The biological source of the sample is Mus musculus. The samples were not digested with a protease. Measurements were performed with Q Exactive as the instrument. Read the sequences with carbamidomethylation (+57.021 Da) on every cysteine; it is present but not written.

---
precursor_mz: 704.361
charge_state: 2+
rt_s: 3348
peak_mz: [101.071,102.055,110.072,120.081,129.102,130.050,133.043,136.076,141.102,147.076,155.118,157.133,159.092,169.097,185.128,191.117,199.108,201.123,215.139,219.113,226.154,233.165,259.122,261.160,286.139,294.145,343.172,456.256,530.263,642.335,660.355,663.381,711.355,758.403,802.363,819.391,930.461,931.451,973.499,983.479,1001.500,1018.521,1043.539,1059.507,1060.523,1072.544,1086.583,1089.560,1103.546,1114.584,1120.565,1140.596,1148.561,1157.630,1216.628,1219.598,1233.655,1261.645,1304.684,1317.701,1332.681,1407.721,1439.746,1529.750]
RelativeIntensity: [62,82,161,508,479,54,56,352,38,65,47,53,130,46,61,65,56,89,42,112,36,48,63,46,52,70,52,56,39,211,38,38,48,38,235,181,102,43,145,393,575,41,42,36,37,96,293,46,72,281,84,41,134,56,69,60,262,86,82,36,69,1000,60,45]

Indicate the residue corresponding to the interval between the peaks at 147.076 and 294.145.
The distance between the peaks is 147.069, which fits the residue mass of phenylalanine (F), 147.068.

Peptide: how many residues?
Peptide length = 12 residues.

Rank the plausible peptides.
[+42.0106]-SGRLWCKAIFAG
Certainty: secure, 99%

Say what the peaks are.
parent (1407.72); b(8) (1001.50); Imm-F (120.08); b(8)-H2O (983.48); a(9) (1086.58); b(9) (1114.58); a(10) (1233.66); b(6) (802.36); b(5) (642.34); a(8) (973.50); Imm-W (159.09); b(7) (930.46); b(10) (1261.65); a(1) (102.06); a(11) (1304.68); y(3) (294.15); b(11) (1332.68); y(2) (147.08); b(4) (456.26); Imm-C(cam) (133.04); b(1) (130.05); b(3) (343.17)

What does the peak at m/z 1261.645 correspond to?
The signal at m/z 1261.645 corresponds to b(10), namely the first 10 residues (SGRLWCKAIF), charge 1+.

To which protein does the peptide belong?
Large ribosomal subunit protein eL33 (Rpl35a, O55142), residues 2 to 13.

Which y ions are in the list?
y2 and y3.